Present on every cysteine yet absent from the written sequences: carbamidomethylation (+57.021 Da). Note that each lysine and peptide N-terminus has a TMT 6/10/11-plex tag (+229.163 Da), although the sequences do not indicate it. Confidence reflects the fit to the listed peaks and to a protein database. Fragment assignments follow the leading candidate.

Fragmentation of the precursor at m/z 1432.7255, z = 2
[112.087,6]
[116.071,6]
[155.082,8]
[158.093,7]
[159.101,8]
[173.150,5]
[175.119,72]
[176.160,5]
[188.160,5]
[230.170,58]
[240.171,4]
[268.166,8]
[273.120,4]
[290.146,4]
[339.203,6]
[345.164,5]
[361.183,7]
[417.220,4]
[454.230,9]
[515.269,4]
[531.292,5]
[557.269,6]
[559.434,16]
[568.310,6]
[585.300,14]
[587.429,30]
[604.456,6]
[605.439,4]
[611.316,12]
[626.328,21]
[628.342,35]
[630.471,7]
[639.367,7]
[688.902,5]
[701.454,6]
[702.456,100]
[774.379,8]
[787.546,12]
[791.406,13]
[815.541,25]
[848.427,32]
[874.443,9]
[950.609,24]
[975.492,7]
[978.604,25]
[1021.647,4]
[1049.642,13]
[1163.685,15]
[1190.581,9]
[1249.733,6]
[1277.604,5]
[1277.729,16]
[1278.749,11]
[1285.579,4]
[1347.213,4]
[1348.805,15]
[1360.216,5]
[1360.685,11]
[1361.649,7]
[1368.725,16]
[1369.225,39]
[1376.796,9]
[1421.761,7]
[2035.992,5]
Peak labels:
ion	m/z
Imm-R-17	112.087
int. PG	155.082
y1-17	158.093
y1	175.119
cleaved tag	230.170
int. PGI	268.166
y2-17	273.120
y2	290.146
int. PGIA	339.203
y3	361.183
int. PGIAD	454.230
y5	531.292
a1	559.434
b1	587.429
y6-17	611.316
y6	628.342
b2	702.456
y7-17	774.379
a3	787.546
y7	791.406
b3	815.541
y8-64	874.443
a4	950.609
y9-64	975.492
b4	978.604
a5	1021.647
b5	1049.642
b6	1163.685
y12-64	1190.581
a7	1249.733
b7	1277.729
a8	1348.805
b8	1376.796
Potential peptides:
* KDLYANNVM[+15.9949]SGGTTM[+15.9949]YPGIADR: 0.99
Modifications: oxidation on M9 and oxidation on M15
Elemental formula: C117[13C]8H200N30[15N]2O40S2
Intensity explained: 69%
Cleavages seen: 14 of 21
From protein: Actin, alpha skeletal muscle (Acta1, P68134)
Precursor neutral mass: 2863.436 Da

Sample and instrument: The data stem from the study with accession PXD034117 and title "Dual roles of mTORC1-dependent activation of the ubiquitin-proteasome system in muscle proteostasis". The origin of the sample is Mus musculus. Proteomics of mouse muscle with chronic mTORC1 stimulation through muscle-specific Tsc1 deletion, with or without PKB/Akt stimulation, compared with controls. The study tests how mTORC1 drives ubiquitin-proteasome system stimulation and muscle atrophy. enzyme=trypsin. For these measurements the instrument was Q Exactive HF.